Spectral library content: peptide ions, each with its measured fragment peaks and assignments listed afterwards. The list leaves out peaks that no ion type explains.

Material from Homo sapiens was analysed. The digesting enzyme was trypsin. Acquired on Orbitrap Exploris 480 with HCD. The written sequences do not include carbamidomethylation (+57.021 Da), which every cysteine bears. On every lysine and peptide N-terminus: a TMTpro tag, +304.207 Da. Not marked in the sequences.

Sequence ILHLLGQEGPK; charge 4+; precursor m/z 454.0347
110.071 66 H immonium
155.081 3 int GP
169.060 2 int EG-H2O
171.113 1 int LG
186.087 2 int GQ
187.071 1 int EG
199.180 2 int LL-CO
227.175 2 int LL
251.150 3 int LH
274.690 36 y2++
297.119 1 int GQE-H2O
299.171 1 int LGQ
305.214 14 tag ion
315.129 1 int GQE
334.724 100 b3++
364.234 2 int LHL
390.303 4 a1+
391.266 36 b4++
418.298 16 b1+
447.808 11 b5++
451.319 56 y1+
476.318 16 b6++
503.387 2 a2+
531.382 60 b2+
540.348 7 b7++
548.372 25 y2+
605.394 5 y3+
640.446 5 a3+
668.441 27 b3+
781.524 4 b4+
951.626 1 b6+
Probability correct: 99%

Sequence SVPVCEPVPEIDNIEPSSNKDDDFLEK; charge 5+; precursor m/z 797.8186
120.081 18 F immonium
169.134 25 int VP-CO
197.129 13 int VP
199.108 10 int EP-CO
227.103 42 int EP
230.077 9 int DN
290.081 16 int CE
305.215 17 tag ion
340.187 14 int PEI
343.161 8 int IDN
392.247 21 b1+
451.320 63 y1+
455.214 27 int PEID
463.320 8 a2+
473.305 7 b2-H2O+
486.202 8 int PVCE
491.315 100 b2+
562.353 8 y2-H2O+
569.257 17 int PEIDN
580.363 33 y2+
659.442 11 a4+
668.358 7 y12+++
682.342 12 int PEIDNI
687.437 56 b4+
693.448 16 y3+
840.515 10 y4+
847.469 12 b5+
953.506 7 y11++
955.546 7 y5+
976.509 39 b6+
1002.034 51 y12++
1066.563 7 y13++
1172.632 19 b8+
Probability correct: 99%